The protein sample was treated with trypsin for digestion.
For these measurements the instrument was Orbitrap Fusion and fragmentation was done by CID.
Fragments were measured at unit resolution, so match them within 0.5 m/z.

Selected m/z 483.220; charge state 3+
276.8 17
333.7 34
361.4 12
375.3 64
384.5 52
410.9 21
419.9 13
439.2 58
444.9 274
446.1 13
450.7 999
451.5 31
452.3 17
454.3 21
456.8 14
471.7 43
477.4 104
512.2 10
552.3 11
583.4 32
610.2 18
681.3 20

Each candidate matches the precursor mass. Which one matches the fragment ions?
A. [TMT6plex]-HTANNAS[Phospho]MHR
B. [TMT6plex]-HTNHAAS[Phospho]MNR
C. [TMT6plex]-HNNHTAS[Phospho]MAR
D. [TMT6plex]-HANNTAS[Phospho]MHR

Which one? D, [TMT6plex]-HANNTAS[Phospho]MHR. Ion types: b and y; matched: 4 for A, 1 for B, 1 for C and 7 for D.

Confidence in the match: high
Fragment assignments:
333.7,b(4)^2+
375.3,b(5)-H2O^2+
384.5,b(5)^2+
410.9,b(6)-H2O^2+
450.7,prec-H3PO4^3+
454.3,b(7)-H3PO4^2+
477.4,prec-H2O^3+
583.4,y(5)-H3PO4
681.3,y(5)